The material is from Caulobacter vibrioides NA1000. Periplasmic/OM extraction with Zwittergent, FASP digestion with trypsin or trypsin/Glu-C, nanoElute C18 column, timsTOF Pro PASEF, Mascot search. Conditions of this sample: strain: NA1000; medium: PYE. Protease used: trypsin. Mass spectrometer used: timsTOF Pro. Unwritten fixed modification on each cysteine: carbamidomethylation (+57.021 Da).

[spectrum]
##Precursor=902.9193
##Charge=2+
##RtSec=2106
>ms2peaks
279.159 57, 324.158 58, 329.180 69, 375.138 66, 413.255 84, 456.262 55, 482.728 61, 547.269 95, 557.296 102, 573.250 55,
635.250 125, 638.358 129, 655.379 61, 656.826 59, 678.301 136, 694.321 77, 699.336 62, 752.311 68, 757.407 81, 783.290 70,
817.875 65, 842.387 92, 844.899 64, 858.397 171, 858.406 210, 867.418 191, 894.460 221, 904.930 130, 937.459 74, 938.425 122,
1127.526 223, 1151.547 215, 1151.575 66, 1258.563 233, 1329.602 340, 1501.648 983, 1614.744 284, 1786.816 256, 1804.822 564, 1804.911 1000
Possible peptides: {"IGPGQHYNPYMAGDLTA": "99%"}
Mods: none | Molecular formula: C80H117N21O25S | Monoisotopic mass: 1803.8250 Da | Intensity explained: 51% | Backbone bonds with an ion: 9 of 16 | Protein: Cytochrome c1 (CCNA_00507, A0A0H3C704) | Protein positions: 176-192 | Protein's organism: Caulobacter vibrioides | Specificity: one end was not made by the enzyme
Identified fragments: b14 = 1501.648, p = 1804.822, b12 = 1329.602, b15 = 1614.744, b11 = 1258.563, b10 = 1127.526, b8 = 867.418, b16++ = 858.397, y7 = 678.301, int PYMAGD = 635.250, y9 = 938.425, y6 = 547.269, y15++ = 817.875, b9++ = 482.728